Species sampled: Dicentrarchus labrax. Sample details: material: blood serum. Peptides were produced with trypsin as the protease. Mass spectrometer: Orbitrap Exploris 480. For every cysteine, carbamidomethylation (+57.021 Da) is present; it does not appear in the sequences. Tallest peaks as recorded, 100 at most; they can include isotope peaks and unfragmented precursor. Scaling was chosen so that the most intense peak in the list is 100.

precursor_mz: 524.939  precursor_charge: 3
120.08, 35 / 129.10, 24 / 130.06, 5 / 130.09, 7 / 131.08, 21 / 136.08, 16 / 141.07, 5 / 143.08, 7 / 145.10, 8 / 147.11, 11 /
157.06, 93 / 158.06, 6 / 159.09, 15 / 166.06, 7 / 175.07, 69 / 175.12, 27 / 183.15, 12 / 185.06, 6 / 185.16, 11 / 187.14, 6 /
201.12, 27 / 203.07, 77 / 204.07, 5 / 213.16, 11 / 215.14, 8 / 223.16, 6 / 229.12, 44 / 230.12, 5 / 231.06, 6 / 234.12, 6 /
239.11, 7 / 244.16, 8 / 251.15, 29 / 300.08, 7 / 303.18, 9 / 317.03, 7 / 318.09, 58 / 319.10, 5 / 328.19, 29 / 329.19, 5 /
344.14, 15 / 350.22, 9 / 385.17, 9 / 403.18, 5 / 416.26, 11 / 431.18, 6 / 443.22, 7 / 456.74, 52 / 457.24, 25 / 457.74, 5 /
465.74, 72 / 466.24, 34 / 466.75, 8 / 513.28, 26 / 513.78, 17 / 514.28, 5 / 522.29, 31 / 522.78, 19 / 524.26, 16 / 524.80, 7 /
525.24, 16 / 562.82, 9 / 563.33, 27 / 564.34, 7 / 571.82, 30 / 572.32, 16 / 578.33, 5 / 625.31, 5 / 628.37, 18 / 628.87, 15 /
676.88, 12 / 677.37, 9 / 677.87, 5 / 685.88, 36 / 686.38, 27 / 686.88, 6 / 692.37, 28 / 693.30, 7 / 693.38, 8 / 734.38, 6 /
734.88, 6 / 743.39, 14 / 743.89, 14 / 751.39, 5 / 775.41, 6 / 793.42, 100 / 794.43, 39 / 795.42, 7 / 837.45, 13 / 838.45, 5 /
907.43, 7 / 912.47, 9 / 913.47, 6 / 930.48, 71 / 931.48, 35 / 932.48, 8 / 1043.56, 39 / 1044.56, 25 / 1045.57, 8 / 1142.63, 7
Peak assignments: 120.08 (imm F); 175.07 (a2); 175.12 (y1); 185.06 (b2-18); 185.16 (internal LV-28); 201.12 (internal DL-28); 203.07 (b2); 204.07 (b2 13C); 213.16 (internal LV); 223.16 (internal LH-28); 229.12 (internal DL); 230.12 (internal DL 13C); 231.06 (internal DD); 239.11 (internal HT); 251.15 (internal LH); 300.08 (b3-18); 303.18 (y2); 318.09 (b3); 319.10 (b3 13C); 328.19 (internal DLV); 329.19 (internal DLV 13C); 344.14 (internal DDL); 350.22 (internal VLH); 403.18 (a4); 416.26 (y3); 431.18 (b4); 443.22 (internal DDLV); 456.74 (y7-18^2); 457.24 (y7-18^2 13C); 457.74 (y7-18^2 13C2); 465.74 (y7^2); 466.24 (y7^2 13C); 466.75 (y7^2 13C2); 513.28 (y8-18^2); 513.78 (y8-18^2 13C); 514.28 (y8-18^2 13C2); 522.29 (y8^2); 522.78 (y8^2 13C); 562.82 (y9-18^2); 563.33 (y4); 564.34 (y4 13C); 571.82 (y9^2); 572.32 (y9^2 13C); 628.37 (y10^2); 628.87 (y10^2 13C); 676.88 (y11-18^2); 685.88 (y11^2); 686.38 (y11^2 13C); 686.88 (y11^2 13C2); 692.37 (y5); 693.38 (y5 13C); 734.38 (y12-18^2); 734.88 (y12-18^2 13C); 743.39 (y12^2); 743.89 (y12^2 13C); 775.41 (y6-18); 793.42 (y6); 794.43 (y6 13C); 912.47 (y7-18); 913.47 (y7-18 13C); 930.48 (y7); 931.48 (y7 13C); 932.48 (y7 13C2); 1043.56 (y8); 1044.56 (y8 13C); 1045.57 (y8 13C2); 1142.63 (y9)
Proposed peptides:
  SDDLVLHTEFLQR | 0.99
Elemental formula: C69H109N19O23 | Matched intensity: 79% | Bond coverage: 12 of 12 | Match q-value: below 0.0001 | Measured neutral mass: 1571.795 Da